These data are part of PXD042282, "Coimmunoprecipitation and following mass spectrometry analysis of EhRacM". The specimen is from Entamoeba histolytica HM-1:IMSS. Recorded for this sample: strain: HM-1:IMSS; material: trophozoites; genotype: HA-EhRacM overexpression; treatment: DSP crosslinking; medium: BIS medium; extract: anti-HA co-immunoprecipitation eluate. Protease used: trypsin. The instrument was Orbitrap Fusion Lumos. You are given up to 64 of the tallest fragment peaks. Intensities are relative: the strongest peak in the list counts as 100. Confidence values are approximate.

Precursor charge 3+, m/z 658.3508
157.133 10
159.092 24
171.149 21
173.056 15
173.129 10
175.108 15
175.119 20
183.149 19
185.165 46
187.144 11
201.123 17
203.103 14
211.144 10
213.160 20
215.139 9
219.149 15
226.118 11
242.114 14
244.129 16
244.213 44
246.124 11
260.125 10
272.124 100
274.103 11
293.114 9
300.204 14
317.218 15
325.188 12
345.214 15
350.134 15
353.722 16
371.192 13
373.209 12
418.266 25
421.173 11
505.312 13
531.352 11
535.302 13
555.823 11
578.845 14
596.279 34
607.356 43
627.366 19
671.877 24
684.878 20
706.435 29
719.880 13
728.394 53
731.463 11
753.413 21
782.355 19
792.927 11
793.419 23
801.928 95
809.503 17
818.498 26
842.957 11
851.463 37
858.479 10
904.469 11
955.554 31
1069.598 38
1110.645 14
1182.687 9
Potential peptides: {"GDVVFSDALNHSSIITGIK": "near certain"}
Modifications: none
Precursor error: +2.0 ppm
Cleavages seen: 14 of 18
Taxon: Entamoeba histolytica
Neutral mass: 1972.031 Da
Order not shown by the fragments: G1-D2, S13-I14, G17-K19
Assigned peaks:
b2	173.056
int(IT-CO)	187.144
y4-NH3++	201.123
int(IT)	215.139
a3	244.129
b3	272.124
int(SDA)	274.103
y3	317.218
int(FSD)	350.134
b4	371.192
y4	418.266
int(FSDA)	421.173
y5	531.352
y10++	535.302
y12++	627.366
y13++	684.878
y14-NH3++	719.880
y14++	728.394
y7	731.463
y15-H2O++	792.927
y15-NH3++	793.419
y15++	801.928
y8	818.498
y16++	851.463
y9	955.554
y10	1069.598
y11	1182.687